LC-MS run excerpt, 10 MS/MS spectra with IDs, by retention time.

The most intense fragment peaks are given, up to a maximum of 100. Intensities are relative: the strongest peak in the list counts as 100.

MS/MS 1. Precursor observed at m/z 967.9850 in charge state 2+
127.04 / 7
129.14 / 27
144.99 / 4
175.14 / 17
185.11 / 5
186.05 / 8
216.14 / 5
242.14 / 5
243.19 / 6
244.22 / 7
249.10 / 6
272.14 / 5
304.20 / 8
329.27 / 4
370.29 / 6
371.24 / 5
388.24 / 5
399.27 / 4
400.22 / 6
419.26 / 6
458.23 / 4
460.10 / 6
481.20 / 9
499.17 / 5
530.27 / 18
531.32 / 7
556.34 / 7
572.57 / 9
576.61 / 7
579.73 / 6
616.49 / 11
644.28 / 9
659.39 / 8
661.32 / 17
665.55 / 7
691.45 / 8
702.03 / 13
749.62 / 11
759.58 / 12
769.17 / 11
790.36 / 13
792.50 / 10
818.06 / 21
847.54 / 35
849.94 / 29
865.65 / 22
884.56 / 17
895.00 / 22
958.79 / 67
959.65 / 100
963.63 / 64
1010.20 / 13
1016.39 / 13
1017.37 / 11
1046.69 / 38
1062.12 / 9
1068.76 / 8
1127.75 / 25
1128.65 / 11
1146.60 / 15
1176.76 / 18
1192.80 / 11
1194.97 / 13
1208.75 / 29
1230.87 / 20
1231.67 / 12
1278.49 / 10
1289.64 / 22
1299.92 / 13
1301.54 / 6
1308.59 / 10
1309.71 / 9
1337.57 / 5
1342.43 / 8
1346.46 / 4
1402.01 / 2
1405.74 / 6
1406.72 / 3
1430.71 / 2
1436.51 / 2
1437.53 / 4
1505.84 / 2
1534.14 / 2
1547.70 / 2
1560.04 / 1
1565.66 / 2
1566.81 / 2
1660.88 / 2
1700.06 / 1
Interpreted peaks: 175.14 y1, 304.20 y2, 530.27 y4, 661.32 y5, 1308.59 y10, 1436.51 y11, 1565.66 y12, 847.54 y13(2+), 242.14 b2, 370.29 b3, 790.36 b6, 1146.60 b9, 1405.74 b11, 644.28 y5-NH3, 1547.70 y12-H2O, 895.00 y14-H2O(2+), 481.20 b4-H2O, 958.79 prec-H2O(2+), 531.32 y4 13C, 1309.71 y10 13C, 1406.72 b11 13C, 1566.81 y12 13C
Peptide: KLKEQYQDLQMPEER
Conf.: very high, 99%
Other contenders: none found
Share of listed intensity explained: 26%; From protein: Plakophilin-2 (Pkp2, Q9CQ73)

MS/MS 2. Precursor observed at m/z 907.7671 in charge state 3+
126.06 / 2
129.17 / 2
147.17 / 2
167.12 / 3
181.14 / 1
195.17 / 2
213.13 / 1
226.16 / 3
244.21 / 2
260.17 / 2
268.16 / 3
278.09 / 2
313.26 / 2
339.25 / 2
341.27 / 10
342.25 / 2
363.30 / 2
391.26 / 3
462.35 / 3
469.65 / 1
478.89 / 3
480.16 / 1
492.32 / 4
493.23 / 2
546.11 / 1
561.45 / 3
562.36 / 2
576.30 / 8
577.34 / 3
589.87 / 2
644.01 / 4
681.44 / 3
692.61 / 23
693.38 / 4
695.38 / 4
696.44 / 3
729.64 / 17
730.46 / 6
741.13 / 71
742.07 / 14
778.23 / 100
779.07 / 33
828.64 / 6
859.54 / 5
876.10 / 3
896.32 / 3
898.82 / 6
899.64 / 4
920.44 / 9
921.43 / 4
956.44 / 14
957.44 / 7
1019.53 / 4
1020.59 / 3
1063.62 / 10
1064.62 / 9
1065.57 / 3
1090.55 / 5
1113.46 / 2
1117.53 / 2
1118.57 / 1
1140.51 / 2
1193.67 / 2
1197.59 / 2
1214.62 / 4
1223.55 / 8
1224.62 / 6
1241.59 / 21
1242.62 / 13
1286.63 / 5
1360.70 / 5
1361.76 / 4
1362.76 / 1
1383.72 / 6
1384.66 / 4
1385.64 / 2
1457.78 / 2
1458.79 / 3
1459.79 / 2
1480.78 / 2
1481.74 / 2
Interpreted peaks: 147.17 y1, 576.30 y6, 920.44 y10, 1019.53 y11, 1090.55 y12, 1286.63 y14, 644.01 y14(2+), 1383.72 y15, 692.61 y15(2+), 1480.78 y16, 741.13 y16(2+), 956.44 b10, 478.89 b10(2+), 1140.51 b12, 1241.59 b13, 1223.55 b13-H2O, 577.34 y6 13C, 921.43 y10 13C, 957.44 b10 13C, 1020.59 y11 13C, 1242.62 b13 13C, 1384.66 y15 13C, 1481.74 y16 13C
Peptide: AGGPKPCSEEPSTPPPVAVGTGEPGGSMK
Conf.: high, 90%
Other contenders: none found
Share of listed intensity explained: 40%; From protein: Smoothelin (Smtn, Q921U8)

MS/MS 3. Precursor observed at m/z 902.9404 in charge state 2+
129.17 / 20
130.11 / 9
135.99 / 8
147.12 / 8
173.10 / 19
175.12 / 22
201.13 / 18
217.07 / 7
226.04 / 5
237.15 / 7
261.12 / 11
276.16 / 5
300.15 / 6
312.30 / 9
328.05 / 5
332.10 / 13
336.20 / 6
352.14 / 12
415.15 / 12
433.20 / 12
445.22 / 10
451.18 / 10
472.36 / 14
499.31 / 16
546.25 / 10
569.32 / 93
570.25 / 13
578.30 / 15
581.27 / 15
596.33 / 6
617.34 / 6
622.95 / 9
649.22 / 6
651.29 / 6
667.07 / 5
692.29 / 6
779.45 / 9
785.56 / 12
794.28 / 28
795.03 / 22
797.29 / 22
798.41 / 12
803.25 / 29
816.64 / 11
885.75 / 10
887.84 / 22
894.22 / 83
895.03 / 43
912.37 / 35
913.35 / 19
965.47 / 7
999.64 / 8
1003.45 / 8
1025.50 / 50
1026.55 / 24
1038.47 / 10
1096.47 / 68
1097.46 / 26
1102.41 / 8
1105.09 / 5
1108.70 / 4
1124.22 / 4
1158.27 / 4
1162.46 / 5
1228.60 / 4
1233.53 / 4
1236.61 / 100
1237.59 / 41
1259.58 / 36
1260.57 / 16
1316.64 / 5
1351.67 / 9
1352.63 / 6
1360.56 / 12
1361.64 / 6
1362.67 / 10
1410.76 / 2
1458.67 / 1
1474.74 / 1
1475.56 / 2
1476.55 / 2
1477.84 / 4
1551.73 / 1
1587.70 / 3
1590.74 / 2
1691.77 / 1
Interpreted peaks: 175.12 y1, 578.30 y4, 692.29 y5, 779.45 y6, 965.47 y7, 1236.61 y10, 1351.67 y11, 201.13 b2, 569.32 b5, 1026.55 b9, 433.20 y3-NH3, 1587.70 y13-NH3, 649.22 b6-NH3, 1096.47 b10-NH3, 173.10 a2, 1474.74 a13, 894.22 prec-H2O(2+), 570.25 b5 13C, 1097.46 b10-NH3 13C, 1237.59 y10 13C, 1352.63 y11 13C
Peptide: SLPRDPSSWSNQFQR
Conf.: very high, 99%
Other contenders: none found
Share of listed intensity explained: 44%; From protein: Partitioning defective 3 homolog (Pard3, Q99NH2)

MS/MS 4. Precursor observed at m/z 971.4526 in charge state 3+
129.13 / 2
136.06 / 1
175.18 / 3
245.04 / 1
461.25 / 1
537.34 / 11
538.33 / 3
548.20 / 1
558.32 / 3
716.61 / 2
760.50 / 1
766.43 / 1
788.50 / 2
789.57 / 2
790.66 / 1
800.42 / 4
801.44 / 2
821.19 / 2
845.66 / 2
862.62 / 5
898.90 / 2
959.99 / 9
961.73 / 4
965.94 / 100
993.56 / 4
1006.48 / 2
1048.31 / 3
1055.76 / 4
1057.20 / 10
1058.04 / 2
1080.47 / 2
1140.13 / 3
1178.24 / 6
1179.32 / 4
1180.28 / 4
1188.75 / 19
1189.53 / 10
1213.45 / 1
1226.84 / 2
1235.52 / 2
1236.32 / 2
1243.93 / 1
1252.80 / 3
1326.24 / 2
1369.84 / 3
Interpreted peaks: 175.18 y1, 537.34 y4, 1057.20 y17(2+), 1178.24 y19(2+), 558.32 b5, 800.42 b7, 716.61 b12(2+), 862.62 b14(2+), 1080.47 b18(2+), 1188.75 b20(2+), 1252.80 b21(2+), 1369.84 b23(2+), 965.94 prec-H2O(3+), 538.33 y4 13C, 801.44 b7 13C
Peptide: QASRDLEQPSYRYEVSSYTDQFSR
Conf.: high, 90%
Other contenders: none found
Share of listed intensity explained: 69%; From protein: Tight junction protein 1 (Tjp1, P39447)

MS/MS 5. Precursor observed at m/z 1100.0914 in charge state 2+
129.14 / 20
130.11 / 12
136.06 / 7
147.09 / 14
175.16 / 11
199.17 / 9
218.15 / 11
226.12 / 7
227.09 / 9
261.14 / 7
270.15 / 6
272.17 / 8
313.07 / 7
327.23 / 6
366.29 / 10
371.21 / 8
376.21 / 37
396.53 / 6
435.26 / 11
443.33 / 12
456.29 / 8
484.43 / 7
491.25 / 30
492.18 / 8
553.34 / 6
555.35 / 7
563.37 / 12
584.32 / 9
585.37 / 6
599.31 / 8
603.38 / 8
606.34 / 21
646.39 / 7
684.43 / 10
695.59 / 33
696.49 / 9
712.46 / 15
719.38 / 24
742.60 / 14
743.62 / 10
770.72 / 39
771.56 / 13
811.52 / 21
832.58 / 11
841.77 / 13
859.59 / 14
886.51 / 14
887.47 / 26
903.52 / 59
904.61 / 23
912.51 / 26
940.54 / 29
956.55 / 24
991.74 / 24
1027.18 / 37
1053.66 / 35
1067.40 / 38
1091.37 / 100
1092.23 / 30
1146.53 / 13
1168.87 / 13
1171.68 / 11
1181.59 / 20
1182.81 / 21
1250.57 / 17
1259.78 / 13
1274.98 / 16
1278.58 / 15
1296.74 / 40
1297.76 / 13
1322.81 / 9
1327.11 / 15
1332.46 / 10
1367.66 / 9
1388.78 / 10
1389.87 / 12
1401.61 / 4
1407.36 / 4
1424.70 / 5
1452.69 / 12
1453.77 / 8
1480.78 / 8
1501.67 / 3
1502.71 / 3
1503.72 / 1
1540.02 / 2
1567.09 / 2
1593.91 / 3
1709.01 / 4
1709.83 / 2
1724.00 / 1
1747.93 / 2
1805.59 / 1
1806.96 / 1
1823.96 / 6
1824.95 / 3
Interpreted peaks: 147.09 y1, 218.15 y2, 376.21 y4, 491.25 y5, 606.34 y6, 719.38 y7, 832.58 y8, 903.52 y9, 1146.53 y11, 1259.78 y12, 1388.78 y13, 270.15 b2, 456.29 b3, 584.32 b4, 712.46 b5, 811.52 b6, 940.54 b7, 1053.66 b8, 1181.59 b9, 1296.74 b10, 1367.66 b11, 1480.78 b12, 1593.91 b13, 1709.01 b14, 1823.96 b15, 991.74 b17(2+), 1027.18 b18(2+), 272.17 y3-NH3, 886.51 y9-NH3, 443.33 y9-H2O(2+), 1806.96 b15-NH3, 684.43 a5, 912.51 a7, 129.14 a1 or y1-H2O, 1091.37 prec-H2O(2+), 492.18 y5 13C, 904.61 y9 13C, 1297.76 b10 13C, 1709.83 b14 13C, 1824.95 b15 13C
Peptide: RLWQQVELKDAILDDSAAK
Conf.: very high, 99%
Other contenders: none found
Share of listed intensity explained: 55%

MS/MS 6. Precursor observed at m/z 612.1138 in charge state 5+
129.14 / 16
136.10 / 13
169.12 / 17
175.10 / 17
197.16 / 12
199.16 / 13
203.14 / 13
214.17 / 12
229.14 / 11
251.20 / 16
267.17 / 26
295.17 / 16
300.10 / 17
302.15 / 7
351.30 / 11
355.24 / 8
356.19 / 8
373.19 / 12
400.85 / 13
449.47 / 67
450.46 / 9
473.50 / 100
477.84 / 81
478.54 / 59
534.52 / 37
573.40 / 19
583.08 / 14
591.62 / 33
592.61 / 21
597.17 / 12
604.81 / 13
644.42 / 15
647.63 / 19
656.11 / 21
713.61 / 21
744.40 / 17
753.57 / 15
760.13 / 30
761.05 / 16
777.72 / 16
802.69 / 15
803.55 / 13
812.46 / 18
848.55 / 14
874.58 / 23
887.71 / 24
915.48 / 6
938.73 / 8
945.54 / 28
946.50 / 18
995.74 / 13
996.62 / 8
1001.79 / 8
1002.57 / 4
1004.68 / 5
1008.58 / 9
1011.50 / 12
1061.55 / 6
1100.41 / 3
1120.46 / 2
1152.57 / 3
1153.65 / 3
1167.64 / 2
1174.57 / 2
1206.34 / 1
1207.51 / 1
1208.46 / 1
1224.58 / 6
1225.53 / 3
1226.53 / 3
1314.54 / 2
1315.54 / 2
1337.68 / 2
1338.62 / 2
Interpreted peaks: 175.10 y1, 351.30 y6(2+), 400.85 y7(2+), 449.47 y8(2+), 477.84 y9(2+), 534.52 y10(2+), 591.62 y11(2+), 656.11 y12(2+), 713.61 y13(2+), 295.17 b2, 1314.54 b10, 760.13 b12(2+), 938.73 b15(2+), 995.74 b16(2+), 267.17 a2, 744.40 a6, 136.10 immonium Y, 1315.54 b10 13C
Peptide: FFYGKEHQNYFGIDENLGPVAVSIRR
Conf.: very high, 99%
Other contenders: none found
Share of listed intensity explained: 37%; From protein: Signal-induced proliferation-associated 1-like protein 2 (Sipa1l2, Q80TE4)

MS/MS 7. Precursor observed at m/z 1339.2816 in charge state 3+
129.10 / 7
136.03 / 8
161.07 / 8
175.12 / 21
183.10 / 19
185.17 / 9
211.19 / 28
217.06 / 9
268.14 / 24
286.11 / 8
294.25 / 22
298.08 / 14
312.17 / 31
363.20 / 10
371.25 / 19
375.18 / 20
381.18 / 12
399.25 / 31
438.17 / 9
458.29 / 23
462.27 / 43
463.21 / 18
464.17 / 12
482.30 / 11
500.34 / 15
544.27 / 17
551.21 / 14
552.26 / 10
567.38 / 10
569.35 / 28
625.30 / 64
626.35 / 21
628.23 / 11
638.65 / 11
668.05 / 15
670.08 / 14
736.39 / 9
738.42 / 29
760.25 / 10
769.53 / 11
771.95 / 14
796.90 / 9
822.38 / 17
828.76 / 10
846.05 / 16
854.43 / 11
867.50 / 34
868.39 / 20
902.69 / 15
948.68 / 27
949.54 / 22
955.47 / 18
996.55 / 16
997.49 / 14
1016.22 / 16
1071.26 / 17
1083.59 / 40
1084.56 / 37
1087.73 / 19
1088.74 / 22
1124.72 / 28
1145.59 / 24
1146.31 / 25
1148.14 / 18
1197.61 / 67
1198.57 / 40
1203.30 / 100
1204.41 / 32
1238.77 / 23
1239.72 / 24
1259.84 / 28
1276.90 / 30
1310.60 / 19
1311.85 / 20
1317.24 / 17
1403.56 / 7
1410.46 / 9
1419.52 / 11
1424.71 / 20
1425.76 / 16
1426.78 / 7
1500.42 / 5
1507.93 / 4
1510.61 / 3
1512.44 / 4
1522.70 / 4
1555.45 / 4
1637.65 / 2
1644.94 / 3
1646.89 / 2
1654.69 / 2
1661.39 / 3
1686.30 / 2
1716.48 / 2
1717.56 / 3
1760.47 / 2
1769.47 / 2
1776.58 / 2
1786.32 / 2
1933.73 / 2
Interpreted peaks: 175.12 y1, 375.18 y3, 462.27 y4, 625.30 y5, 738.42 y6, 867.50 y7, 996.55 y8, 1083.59 y9, 1197.61 y10, 1310.60 y11, 1424.71 y12, 1654.69 y14, 1238.77 y21(2+), 1507.93 y27(2+), 1276.90 y35(3+), 286.11 b3, 399.25 b4, 500.34 b5, 1410.46 b27(2+), 1510.61 b29(2+), 268.14 b3-H2O, 381.18 b4-H2O, 482.30 b5-H2O, 569.35 b6-H2O, 1522.70 b16-H2O, 161.07 a2, 371.25 a4, 136.03 immonium Y, 463.21 y4 13C, 626.35 y5 13C, 868.39 y7 13C, 1198.57 y10 13C, 1425.76 y12 13C
Peptide: TSPLTSPTNCSHGGLSPSMLDYDTENLNSEEIYSSLR
Conf.: very high, 99%
Other contenders: none found
Share of listed intensity explained: 42%

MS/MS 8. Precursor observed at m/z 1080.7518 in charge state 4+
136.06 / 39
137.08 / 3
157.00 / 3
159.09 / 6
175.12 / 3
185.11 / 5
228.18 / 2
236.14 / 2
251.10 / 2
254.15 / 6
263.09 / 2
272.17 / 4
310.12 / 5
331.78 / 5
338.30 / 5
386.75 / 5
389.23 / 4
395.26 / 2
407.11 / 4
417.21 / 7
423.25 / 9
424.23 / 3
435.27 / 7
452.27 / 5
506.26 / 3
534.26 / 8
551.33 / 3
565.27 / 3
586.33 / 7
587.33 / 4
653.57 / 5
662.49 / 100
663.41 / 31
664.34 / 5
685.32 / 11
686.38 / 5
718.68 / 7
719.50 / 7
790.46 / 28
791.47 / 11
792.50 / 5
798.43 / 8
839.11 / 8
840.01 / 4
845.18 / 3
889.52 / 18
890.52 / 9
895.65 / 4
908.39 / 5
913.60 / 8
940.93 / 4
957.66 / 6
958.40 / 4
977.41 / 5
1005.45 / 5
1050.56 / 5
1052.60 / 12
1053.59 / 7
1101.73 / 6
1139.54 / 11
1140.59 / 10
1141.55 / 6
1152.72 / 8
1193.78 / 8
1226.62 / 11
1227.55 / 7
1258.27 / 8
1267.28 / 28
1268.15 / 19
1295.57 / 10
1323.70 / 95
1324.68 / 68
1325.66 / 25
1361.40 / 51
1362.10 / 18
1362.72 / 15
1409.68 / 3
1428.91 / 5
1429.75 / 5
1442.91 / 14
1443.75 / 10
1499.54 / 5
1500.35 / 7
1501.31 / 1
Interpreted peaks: 175.12 y1, 338.30 y2, 452.27 y3, 565.27 y4, 662.49 y5, 331.78 y5(2+), 790.46 y6, 889.52 y7, 1052.60 y8, 1139.54 y9, 1226.62 y10, 1323.70 y11, 310.12 b3, 423.25 b4, 586.33 b5, 685.32 b6, 798.43 b7, 913.60 b8, 551.33 b10(2+), 1267.28 b22(2+), 1361.40 b24(2+), 1442.91 b25(2+), 435.27 y3-NH3, 1193.78 b21-H2O(2+), 395.26 a4, 136.06 immonium Y, 159.09 immonium W, 424.23 b4 13C, 663.41 y5 13C, 686.38 b6 13C, 791.47 y6 13C, 890.52 y7 13C, 1053.59 y8 13C, 1227.55 y10 13C, 1324.68 y11 13C
Peptide: GDHLYVLDTSGGEWWYAHNTTEMGYIPSSYVQPLNYR
Conf.: very high, 99%
Other contenders: none found
Share of listed intensity explained: 68%; From protein: SH3 domain-binding protein 4 (Sh3bp4, Q921I6)

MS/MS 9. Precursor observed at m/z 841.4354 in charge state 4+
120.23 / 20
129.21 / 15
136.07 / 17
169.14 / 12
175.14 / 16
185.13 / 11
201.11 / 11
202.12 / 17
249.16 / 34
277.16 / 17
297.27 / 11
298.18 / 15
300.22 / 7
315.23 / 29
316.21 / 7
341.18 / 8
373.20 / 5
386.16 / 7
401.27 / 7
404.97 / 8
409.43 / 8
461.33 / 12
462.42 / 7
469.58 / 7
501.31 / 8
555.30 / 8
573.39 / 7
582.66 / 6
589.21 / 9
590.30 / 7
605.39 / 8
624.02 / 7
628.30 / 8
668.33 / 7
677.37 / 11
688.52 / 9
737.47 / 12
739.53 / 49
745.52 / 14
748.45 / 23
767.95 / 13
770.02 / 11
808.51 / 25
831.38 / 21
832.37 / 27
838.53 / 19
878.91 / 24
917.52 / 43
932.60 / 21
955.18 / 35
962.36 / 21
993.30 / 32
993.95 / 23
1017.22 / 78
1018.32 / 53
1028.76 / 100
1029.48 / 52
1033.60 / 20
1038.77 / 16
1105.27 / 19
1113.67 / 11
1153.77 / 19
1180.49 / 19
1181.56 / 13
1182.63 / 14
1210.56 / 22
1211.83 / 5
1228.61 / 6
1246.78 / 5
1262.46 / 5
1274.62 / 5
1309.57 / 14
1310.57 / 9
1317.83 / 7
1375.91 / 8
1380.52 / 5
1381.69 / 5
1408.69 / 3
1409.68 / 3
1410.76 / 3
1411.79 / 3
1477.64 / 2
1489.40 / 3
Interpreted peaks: 175.14 y1, 461.33 y4, 677.37 y6, 748.45 y7, 932.60 y9, 1182.63 y11, 1409.68 y13, 1153.77 y20(2+), 1210.56 y21(2+), 1274.62 y22(2+), 1317.83 y23(2+), 878.91 y23(3+), 917.52 y24(3+), 955.18 y25(3+), 1489.40 y26(2+), 993.30 y26(3+), 1017.22 y27(3+), 202.12 b2, 315.23 b3, 386.16 b4, 501.31 b5, 373.20 y3-NH3, 573.39 y5-NH3, 185.13 b2-NH3, 297.27 b3-H2O, 298.18 b3-NH3, 1029.48 a10, 136.07 immonium Y, 1410.76 y13 13C
Peptide: NSLADLDSQLQEQERIINISYALASEASKR
Conf.: very high, 99%
Other contenders: none found
Share of listed intensity explained: 41%

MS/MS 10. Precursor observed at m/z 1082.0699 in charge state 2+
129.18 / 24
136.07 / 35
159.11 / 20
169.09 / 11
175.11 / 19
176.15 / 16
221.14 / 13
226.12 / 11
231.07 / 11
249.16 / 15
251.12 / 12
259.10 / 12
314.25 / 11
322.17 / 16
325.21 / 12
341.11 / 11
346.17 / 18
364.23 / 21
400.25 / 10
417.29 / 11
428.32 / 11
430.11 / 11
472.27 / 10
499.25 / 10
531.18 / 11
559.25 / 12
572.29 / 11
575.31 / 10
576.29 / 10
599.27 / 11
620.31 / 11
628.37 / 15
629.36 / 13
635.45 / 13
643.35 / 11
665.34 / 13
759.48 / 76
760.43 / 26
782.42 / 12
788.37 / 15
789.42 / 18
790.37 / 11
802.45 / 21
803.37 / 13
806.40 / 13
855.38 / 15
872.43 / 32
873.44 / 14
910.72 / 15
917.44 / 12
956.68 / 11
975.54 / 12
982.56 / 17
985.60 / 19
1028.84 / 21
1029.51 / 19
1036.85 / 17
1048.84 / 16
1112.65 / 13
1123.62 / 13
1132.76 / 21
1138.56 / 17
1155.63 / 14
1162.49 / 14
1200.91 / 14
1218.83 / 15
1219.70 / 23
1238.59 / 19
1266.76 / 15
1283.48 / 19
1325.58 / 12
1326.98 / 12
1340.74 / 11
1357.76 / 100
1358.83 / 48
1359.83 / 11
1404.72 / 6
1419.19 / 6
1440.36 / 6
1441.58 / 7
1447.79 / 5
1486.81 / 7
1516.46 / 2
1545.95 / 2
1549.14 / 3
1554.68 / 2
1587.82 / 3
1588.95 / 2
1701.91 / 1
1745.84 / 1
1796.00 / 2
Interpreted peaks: 175.11 y1, 472.27 y4, 575.31 y5, 759.48 y7, 872.43 y8, 985.60 y9, 1132.76 y10, 1357.76 y12, 1486.81 y13, 1587.82 y14, 1701.91 y15, 576.29 b6, 806.40 b8, 1404.72 b13, 1340.74 y12-NH3, 559.25 b6-NH3, 788.37 b8-H2O, 789.42 b8-NH3, 136.07 immonium Y, 760.43 y7 13C, 790.37 b8-NH3 13C, 873.44 y8 13C, 1358.83 y12 13C
Peptide: LGYAGNTEPQFIIPSCIAIR
Conf.: very high, 99%
Other contenders: none found
Share of listed intensity explained: 38%; From protein: Actin-related protein 3B (Actr3b, Q641P0)

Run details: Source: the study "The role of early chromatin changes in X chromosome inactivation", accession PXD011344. The biological material was derived from Mus musculus. Sample details: strain: TX1072 female embryonic stem cell line or derived clone; material: embryonic stem cell nuclear extract; extract: anti-FLAG immunoprecipitation, on-bead digest. The digesting enzyme was trypsin. Mass spectrometer Orbitrap Fusion, fragmentation HCD. Fragment m/z values are accurate only to about 0.5.